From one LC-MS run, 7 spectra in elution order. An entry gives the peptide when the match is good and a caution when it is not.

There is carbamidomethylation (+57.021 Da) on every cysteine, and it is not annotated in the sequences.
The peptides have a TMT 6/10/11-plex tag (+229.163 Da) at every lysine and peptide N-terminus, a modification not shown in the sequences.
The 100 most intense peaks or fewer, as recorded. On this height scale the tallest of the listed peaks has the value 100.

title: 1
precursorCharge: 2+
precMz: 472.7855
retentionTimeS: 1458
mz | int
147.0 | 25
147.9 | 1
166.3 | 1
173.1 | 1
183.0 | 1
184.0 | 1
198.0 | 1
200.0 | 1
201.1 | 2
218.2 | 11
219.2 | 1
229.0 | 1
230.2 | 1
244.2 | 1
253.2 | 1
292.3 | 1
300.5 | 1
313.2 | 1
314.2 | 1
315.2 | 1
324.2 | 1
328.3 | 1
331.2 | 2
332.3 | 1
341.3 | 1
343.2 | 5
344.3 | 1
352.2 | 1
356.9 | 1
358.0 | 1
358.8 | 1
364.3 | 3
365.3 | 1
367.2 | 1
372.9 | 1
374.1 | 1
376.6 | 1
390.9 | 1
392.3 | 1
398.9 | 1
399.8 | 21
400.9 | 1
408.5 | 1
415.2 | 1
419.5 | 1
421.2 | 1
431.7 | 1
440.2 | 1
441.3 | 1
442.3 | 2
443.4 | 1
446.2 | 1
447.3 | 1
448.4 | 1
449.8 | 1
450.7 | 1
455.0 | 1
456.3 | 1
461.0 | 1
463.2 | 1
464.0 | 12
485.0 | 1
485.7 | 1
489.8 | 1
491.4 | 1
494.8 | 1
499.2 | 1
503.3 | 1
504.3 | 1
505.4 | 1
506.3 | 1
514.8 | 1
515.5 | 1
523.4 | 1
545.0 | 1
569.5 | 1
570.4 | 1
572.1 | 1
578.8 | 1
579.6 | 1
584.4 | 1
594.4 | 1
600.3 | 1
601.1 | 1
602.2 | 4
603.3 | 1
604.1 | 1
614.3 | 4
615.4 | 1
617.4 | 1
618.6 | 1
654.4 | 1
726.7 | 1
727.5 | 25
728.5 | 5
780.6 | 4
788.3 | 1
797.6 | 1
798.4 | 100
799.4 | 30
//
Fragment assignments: 147.0 [y1] | 201.1 [y2-17] | 218.2 [y2] | 331.2 [y3] | 343.2 [b1] | 442.3 [b2] | 443.4 [b2 M+1] | 464.0 [p-18^2] | 602.2 [y6] | 603.3 [y6 M+1] | 614.3 [b4] | 615.4 [b4 M+1] | 727.5 [b5] | 728.5 [b5 M+1] | 780.6 [b6-18] | 798.4 [b6] | 799.4 [b6 M+1]
Candidates:
1. IVGDLAQ (0.99)
Theoretical neutral mass: 943.5541 Da | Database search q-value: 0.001 | Precursor neutral mass: 943.556 Da

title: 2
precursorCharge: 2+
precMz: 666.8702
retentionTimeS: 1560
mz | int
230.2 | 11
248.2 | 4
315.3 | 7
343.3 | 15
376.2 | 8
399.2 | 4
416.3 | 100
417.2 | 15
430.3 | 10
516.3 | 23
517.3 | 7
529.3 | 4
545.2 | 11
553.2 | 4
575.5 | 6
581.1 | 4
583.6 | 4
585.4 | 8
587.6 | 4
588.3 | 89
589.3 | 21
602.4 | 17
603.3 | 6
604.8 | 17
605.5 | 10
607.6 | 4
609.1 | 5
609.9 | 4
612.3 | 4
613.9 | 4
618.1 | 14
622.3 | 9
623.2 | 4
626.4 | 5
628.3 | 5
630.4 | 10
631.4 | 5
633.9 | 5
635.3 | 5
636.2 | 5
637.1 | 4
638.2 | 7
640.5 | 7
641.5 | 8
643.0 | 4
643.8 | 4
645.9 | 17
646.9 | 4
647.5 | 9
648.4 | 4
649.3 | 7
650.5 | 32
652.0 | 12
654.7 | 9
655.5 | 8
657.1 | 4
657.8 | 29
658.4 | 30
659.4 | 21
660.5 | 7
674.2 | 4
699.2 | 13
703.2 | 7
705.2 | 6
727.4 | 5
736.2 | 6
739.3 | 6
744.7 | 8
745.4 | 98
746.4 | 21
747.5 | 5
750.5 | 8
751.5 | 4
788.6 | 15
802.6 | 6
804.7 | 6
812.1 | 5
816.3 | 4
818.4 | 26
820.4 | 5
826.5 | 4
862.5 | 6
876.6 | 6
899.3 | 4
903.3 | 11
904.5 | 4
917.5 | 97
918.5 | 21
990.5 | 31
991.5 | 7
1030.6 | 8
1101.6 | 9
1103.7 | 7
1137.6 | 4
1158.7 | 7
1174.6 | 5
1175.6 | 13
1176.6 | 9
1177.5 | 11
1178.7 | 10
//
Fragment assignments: 315.3 [a1] | 343.3 [b1] | 399.2 [y4-17] | 416.3 [y4] | 417.2 [y4 M+1] | 430.3 [b2] | 588.3 [y6] | 589.3 [y6 M+1] | 602.4 [a4] | 612.3 [b4-18] | 630.4 [b4] | 631.4 [b4 M+1] | 657.8 [p-18^2] | 703.2 [y7] | 727.4 [b5-18] | 745.4 [b5] | 746.4 [b5 M+1] | 802.6 [b6] | 917.5 [b7] | 918.5 [b7 M+1] | 990.5 [y10] | 991.5 [y10 M+1] | 1030.6 [b8] | 1101.6 [b9] | 1158.7 [b10]
Candidates:
1. LSSLDGDLAGR (0.99)
Theoretical neutral mass: 1331.7248 Da | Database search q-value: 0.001 | Precursor neutral mass: 1331.726 Da

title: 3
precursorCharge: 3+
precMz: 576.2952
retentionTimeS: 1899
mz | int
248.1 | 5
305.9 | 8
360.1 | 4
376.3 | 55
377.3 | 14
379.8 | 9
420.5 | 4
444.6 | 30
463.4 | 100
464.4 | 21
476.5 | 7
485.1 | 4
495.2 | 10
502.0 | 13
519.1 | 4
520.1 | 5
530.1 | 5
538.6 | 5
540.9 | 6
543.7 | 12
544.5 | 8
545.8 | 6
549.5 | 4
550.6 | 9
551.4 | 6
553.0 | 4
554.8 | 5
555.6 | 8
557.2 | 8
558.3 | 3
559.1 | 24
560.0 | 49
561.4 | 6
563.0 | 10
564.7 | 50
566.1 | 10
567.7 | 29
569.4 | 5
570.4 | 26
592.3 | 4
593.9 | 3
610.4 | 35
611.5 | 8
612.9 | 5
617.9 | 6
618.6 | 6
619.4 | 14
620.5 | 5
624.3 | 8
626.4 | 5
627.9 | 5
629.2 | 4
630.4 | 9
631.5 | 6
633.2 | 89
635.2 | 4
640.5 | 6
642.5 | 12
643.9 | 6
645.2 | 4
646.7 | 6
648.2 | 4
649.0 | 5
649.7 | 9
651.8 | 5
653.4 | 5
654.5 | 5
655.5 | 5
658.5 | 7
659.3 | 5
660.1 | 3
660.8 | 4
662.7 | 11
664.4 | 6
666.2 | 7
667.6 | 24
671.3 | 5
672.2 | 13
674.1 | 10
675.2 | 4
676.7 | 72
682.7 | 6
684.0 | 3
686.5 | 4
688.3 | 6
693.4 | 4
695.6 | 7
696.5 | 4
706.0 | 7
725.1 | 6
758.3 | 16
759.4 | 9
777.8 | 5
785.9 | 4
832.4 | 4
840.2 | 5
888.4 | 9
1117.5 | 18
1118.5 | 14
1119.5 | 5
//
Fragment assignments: 305.9 [y3^2] | 376.3 [y1] | 377.3 [y1 M+1] | 379.8 [b4^2] | 444.6 [b5^2] | 463.4 [y2] | 464.4 [y2 M+1] | 502.0 [b6^2] | 559.1 [b7^2] | 570.4 [p-18^3] | 610.4 [y3] | 611.5 [y3 M+1] | 630.4 [b3] | 633.2 [b8^2] | 642.5 [y8^2] | 667.6 [b9-18^2] | 676.7 [b9^2] | 758.3 [b4] | 759.4 [b4 M+1] | 1117.5 [b7] | 1118.5 [b7 M+1]
Candidates:
1. VDWQEN[+0.9840]DFSK (0.80)
2. VDWQ[+0.9840]ENDFSK (0.10)
The peaks do not settle the modification site.
Precursor neutral mass: 1725.864 Da

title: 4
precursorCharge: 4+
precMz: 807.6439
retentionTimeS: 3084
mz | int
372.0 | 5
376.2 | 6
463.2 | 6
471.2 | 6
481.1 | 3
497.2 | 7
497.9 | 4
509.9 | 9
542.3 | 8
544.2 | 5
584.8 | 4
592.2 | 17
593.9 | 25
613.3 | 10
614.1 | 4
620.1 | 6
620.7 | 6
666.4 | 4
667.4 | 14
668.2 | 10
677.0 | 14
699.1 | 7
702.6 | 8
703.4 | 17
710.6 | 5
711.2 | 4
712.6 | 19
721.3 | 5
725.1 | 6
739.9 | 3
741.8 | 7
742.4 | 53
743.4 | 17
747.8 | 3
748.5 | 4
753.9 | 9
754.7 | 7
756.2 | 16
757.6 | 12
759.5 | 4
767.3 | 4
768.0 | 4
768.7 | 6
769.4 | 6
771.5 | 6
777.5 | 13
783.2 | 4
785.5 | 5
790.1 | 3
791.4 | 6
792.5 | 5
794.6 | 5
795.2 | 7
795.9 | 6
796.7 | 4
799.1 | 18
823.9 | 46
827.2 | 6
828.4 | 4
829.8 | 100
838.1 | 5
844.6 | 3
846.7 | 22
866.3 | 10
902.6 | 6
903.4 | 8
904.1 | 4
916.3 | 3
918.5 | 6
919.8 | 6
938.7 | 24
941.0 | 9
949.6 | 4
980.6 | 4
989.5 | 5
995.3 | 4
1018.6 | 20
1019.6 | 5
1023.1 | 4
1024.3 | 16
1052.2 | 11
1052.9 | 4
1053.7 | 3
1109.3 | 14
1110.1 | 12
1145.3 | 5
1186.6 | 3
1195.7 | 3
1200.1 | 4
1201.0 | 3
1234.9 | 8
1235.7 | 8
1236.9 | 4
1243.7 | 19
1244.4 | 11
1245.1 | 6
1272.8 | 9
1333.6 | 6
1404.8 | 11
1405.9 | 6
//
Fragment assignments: 471.2 [b3] | 542.3 [b4] | 613.3 [b5] | 614.1 [b5 M+1] | 677.0 [b13^2] | 699.1 [y6] | 742.4 [b6] | 743.4 [b6 M+1] | 756.2 [y7] | 827.2 [y8] | 846.7 [y17^2] | 903.4 [y18^2] | 938.7 [y19^2] | 1052.2 [y22^2] | 1109.3 [y23^2] | 1243.7 [y26^2]
Candidates:
1. GLAAAEPTANGGLALASIEDQGAAAGGYCGSR and a sodium ion in place of a proton (+21.982 Da), position not fixed by the fragments (0.90)
Precursor neutral mass: 3226.546 Da

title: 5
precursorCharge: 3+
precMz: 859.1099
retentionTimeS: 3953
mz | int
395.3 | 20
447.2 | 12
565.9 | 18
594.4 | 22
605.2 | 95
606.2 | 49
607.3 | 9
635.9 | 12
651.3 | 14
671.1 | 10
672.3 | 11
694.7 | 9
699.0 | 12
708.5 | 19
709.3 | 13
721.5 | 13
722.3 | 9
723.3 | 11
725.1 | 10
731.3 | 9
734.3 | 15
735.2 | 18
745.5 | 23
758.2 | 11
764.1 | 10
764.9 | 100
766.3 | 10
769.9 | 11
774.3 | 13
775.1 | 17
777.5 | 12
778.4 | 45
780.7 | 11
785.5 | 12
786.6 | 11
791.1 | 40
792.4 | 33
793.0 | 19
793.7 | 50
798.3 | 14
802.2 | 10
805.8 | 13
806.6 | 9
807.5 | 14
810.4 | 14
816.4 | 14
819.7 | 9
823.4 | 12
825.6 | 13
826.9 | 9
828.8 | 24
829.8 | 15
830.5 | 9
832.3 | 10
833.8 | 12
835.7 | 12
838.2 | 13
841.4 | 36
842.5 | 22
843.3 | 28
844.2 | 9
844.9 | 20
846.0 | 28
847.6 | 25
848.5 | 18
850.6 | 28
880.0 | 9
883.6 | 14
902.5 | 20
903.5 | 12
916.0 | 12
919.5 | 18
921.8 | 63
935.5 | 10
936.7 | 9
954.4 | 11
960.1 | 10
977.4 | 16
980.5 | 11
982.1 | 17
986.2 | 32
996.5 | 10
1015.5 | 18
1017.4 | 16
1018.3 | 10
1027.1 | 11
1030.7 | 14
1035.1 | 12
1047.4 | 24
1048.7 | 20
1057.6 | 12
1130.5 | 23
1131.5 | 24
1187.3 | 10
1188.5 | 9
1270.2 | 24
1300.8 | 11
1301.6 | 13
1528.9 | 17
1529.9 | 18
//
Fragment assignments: 395.3 [y3] | 605.2 [y5] | 606.2 [y5 M+1] | 708.5 [b11^2] | 723.3 [y14^2] | 734.3 [y6] | 764.9 [b12^2] | 774.3 [y7-17] | 793.7 [b13^2] | 902.5 [b6] | 903.5 [b6 M+1] | 919.5 [y8] | 921.8 [b16^2] | 986.2 [b17^2] | 1017.4 [b7] | 1018.3 [b7 M+1] | 1047.4 [y10] | 1130.5 [b8]
Candidates:
1. AWNETADLGLDIGAQGEPLGYR (0.99)
Theoretical neutral mass: 2574.2917 Da | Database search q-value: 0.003 | Precursor neutral mass: 2574.308 Da

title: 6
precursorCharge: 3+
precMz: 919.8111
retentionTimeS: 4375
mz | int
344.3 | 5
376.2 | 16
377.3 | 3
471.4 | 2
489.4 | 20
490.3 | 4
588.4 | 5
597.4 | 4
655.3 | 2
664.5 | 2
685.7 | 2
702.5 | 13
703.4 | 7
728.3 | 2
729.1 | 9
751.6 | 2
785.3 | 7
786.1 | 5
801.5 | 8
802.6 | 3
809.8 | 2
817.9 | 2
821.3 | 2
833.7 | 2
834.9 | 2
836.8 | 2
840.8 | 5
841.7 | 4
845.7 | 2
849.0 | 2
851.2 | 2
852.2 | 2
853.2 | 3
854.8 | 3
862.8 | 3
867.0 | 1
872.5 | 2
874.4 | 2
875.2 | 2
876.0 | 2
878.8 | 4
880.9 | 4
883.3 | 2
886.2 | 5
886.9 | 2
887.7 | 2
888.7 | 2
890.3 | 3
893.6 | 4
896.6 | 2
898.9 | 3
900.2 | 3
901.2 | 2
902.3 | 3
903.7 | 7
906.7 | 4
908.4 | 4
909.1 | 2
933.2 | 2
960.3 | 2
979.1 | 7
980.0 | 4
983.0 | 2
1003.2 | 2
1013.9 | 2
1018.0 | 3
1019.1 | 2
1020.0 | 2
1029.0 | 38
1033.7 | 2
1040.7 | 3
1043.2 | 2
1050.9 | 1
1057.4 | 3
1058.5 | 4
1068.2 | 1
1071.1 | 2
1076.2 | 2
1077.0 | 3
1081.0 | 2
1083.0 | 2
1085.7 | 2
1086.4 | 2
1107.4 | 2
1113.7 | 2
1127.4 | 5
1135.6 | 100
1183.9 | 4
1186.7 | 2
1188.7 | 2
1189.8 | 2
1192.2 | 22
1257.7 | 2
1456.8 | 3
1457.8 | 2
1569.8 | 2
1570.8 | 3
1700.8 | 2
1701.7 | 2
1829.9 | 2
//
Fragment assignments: 344.3 [b1] | 376.2 [y1] | 377.3 [y1 M+1] | 489.4 [y2] | 490.3 [y2 M+1] | 588.4 [y3] | 597.4 [b4] | 702.5 [y4] | 703.4 [y4 M+1] | 729.1 [b13^2] | 785.3 [b14^2] | 801.5 [y5] | 802.6 [y5 M+1] | 979.1 [b17^2] | 1040.7 [y7-17] | 1085.7 [b19^2] | 1456.8 [b13] | 1457.8 [b13 M+1] | 1569.8 [b14] | 1700.8 [b15] | 1701.7 [b15 M+1]
Candidates:
1. NPGVGN[+0.9840]GDDEAAELMQQVNVLK (0.90)
Theoretical neutral mass: 2756.4057 Da | Precursor neutral mass: 2756.411 Da

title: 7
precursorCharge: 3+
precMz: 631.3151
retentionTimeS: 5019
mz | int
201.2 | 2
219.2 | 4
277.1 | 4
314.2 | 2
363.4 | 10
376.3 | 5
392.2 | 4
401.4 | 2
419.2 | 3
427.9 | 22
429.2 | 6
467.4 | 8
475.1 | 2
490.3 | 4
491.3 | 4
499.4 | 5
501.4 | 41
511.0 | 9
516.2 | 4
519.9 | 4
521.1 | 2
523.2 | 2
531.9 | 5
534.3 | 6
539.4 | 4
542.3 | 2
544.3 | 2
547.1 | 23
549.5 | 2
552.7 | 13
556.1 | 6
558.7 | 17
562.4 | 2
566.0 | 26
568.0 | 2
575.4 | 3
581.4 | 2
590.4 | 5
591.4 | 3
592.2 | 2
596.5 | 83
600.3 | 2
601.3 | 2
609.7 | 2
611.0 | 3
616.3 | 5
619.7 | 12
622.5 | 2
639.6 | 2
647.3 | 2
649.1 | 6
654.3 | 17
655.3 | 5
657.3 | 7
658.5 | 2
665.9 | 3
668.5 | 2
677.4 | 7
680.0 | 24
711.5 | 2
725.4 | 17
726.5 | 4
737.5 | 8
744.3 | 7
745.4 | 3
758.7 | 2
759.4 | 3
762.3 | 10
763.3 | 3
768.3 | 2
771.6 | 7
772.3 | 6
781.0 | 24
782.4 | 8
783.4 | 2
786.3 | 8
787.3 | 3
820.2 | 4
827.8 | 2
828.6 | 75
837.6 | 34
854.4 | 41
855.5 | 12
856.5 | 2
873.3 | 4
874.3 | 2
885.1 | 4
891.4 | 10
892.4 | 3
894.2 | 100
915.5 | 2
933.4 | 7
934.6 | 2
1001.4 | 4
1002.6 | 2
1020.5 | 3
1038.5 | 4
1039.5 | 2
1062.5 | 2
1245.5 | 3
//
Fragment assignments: 219.2 [y2] | 363.4 [b5^2] | 419.2 [y4] | 427.9 [b6^2] | 491.3 [b3] | 501.4 [b7^2] | 516.2 [y5-18] | 534.3 [y5] | 566.0 [b8^2] | 647.3 [y6] | 654.3 [b4] | 655.3 [b4 M+1] | 680.0 [b10^2] | 725.4 [b5] | 726.5 [b5 M+1] | 737.5 [b11^2] | 744.3 [y7-18] | 745.4 [y7-18 M+1] | 762.3 [y7] | 763.3 [y7 M+1] | 781.0 [b12^2] | 828.6 [b13-18^2] | 837.6 [b13^2] | 854.4 [b6] | 855.5 [b6 M+1] | 891.4 [y8] | 892.4 [y8 M+1] | 894.2 [b14^2] | 1001.4 [b7] | 1002.6 [b7 M+1] | 1020.5 [y9-18] | 1038.5 [y9] | 1039.5 [y9 M+1] | 1245.5 [b9]
Candidates:
1. GFGYAEFEDLDSLLS (0.90)
Theoretical neutral mass: 1890.9090 Da | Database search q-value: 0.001 | Precursor neutral mass: 1890.923 Da

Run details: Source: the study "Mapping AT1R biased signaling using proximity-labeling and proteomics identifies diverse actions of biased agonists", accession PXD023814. Source organism: Homo sapiens. Sample conditions: material: cells (streptavidin-enriched proximity-labeled proteins); genotype: doxycycline-inducible AT1R-APEX overexpression; extract: biotin-streptavidin enrichment; method: TMT multiplexed labeling, Orbitrap. Enzyme used for proteolysis: trypsin. Peptides were fragmented with CID. Fragment m/z values are accurate only to about 0.5.